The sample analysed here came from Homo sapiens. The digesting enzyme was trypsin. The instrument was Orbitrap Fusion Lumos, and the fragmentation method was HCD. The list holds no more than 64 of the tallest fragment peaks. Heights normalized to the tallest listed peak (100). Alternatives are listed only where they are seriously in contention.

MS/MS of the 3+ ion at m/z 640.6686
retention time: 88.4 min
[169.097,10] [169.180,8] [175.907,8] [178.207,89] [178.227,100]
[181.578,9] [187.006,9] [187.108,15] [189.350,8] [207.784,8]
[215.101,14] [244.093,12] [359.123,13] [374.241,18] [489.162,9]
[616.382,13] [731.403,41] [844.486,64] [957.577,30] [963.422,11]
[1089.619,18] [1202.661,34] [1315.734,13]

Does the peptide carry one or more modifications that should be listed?
Yes, a diglycine remnant of ubiquitin on K12.

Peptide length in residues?
16 amino acid residues.

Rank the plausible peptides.
VDNEFLNMLLDK[GG]GAVK (secure, 99%)

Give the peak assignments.
187.11  a2
215.10  b2
244.09  NE internal
374.24  y4
616.38  y5
731.40  y6
844.49  y7
957.58  y8
963.42  b8
1202.66  y10
1315.73  y11

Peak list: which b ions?
b2 and b8.

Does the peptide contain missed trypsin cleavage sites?
No missed sites.

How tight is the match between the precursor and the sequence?
The computed m/z is 640.6680; the error is therefore +0.9 ppm.

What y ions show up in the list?
y4, y5, y6, y7, y8, y10 and y11.